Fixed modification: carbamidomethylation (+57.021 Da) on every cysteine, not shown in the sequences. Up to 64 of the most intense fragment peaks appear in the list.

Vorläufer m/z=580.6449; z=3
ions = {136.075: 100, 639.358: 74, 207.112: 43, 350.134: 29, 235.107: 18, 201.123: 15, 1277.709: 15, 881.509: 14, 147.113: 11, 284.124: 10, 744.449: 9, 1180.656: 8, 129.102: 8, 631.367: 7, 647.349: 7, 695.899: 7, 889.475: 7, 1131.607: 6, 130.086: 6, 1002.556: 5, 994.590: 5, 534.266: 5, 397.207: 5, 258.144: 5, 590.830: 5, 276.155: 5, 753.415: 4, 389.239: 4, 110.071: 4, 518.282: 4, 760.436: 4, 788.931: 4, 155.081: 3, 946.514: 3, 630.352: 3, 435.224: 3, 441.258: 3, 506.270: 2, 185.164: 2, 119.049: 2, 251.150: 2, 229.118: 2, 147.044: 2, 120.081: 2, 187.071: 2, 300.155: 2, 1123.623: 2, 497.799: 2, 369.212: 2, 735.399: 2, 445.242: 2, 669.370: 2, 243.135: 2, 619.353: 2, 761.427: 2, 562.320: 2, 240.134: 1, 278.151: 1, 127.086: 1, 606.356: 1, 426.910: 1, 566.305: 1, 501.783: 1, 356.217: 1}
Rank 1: YADLPGELHIIELEK
How sure: 99%
Modified residues: none | Molecular formula: C80H126N18O25 | Monoisotopic mass: 1738.9142 Da | Precursor mass error: -0.7 ppm | Matched intensity: 88% | Bond coverage: 14 of 14 | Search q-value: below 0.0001 | Neutral mass: 1738.913 Da | Residues the ladder does not order: none
Peak annotations: {"imm(Y)": 136.075, "y11^2": 639.358, "a2": 207.112, "b3": 350.134, "b2": 235.107, "int. DL-CO": 201.123, "y11": 1277.709, "y7": 881.509, "y1": 147.113, "int. PGE": 284.124, "y6": 744.449, "y10": 1180.656, "y1-H2O": 129.102, "y5": 631.367, "int. PGELHI": 647.349, "y12^2": 695.899, "y1-NH3": 130.086, "y8": 994.590, "int. PGELH": 534.266, "int. ADLP": 397.207, "y2-H2O": 258.144, "y10^2": 590.830, "y2": 276.155, "y13^2": 753.415, "y3": 389.239, "imm(H)": 110.071, "y4": 518.282, "y14^2": 788.931, "int. PG": 155.081, "y11-H2O^2": 630.352, "y7^2": 441.258, "int. LH": 251.150, "int. DL": 229.118, "int. AD": 187.071, "int. ADL": 300.155, "y8^2": 497.799, "int. EL": 243.135, "y9^2": 562.320, "int. PG-CO": 127.086, "int. IIE": 356.217}

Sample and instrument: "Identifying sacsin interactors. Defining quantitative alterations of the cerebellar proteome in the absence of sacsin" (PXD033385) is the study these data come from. Species listed for the study: Homo sapiens and Mus musculus. Sample conditions: strain: C57BL/6; material: cerebellum; genotype: Sacs knockout; extract: whole tissue lysate (8 M urea); method: Orbitrap Exploris 480. The proteins were cleaved with trypsin. Spectra were acquired by HCD fragmentation.